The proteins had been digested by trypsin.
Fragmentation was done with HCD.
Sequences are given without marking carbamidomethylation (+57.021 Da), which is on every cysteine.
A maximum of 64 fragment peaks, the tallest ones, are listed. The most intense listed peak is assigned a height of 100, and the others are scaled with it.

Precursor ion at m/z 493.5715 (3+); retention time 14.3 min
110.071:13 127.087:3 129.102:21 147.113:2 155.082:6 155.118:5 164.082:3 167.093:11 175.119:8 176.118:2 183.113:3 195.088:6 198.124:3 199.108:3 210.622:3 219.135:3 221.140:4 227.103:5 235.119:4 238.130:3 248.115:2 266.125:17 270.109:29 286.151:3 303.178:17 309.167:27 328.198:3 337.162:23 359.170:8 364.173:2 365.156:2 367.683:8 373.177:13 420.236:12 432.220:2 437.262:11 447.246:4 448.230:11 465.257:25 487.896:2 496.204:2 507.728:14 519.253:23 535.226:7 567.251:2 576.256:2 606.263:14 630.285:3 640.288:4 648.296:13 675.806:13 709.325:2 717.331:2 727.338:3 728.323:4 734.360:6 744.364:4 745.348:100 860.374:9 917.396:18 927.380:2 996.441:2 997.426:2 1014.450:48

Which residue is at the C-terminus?
Arginine, R.

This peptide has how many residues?
Peptide length = 14 residues.

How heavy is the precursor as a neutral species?
Computed: 1477.693 Da. Method: (m/z − 1.00728) × 3.

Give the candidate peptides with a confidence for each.
- KAAGHPGDPESQ[Deamidated]QR (prob. 0.95)

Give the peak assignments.
110.071 [immonium H] | 127.087 [b3-H2O++] | 155.082 [internal PG] | 167.093 [internal GH-CO] | 175.119 [y1+] | 183.113 [b2-NH3+] | 195.088 [internal GH] | 199.108 [internal PE-CO] | 227.103 [internal PE] | 235.119 [internal HP] | 266.125 [internal AGH] | 270.109 [internal PGD] | 286.151 [y2-NH3+] | 303.178 [y2+] | 328.198 [b4+] | 337.162 [internal AAGH] | 359.170 [b8-NH3++] | 364.173 [y6-H2O++] | 367.683 [b8++] | 373.177 [y6++] | 432.220 [y3+] | 437.262 [a5+] | 447.246 [b5-H2O+] | 448.230 [b5-NH3+] | 465.257 [b5+] | 487.896 [prec-NH3+++] | 496.204 [internal PGDPE] | 507.728 [y9++] | 519.253 [y4+] | 567.251 [y10-H2O++] | 576.256 [y10++] | 630.285 [y5-H2O+] | 640.288 [y12++] | 648.296 [y5+] | 675.806 [y13++] | 717.331 [b8-NH3+] | 727.338 [y6-H2O+] | 728.323 [y6-NH3+] | 734.360 [b8+] | 745.348 [y6+] | 860.374 [y7+] | 917.396 [y8+] | 996.441 [y9-H2O+] | 997.426 [y9-NH3+] | 1014.450 [y9+]

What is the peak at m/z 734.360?
m/z 734.360 = b8+; the first 8 residues (KAAGHPGD), charge 1+.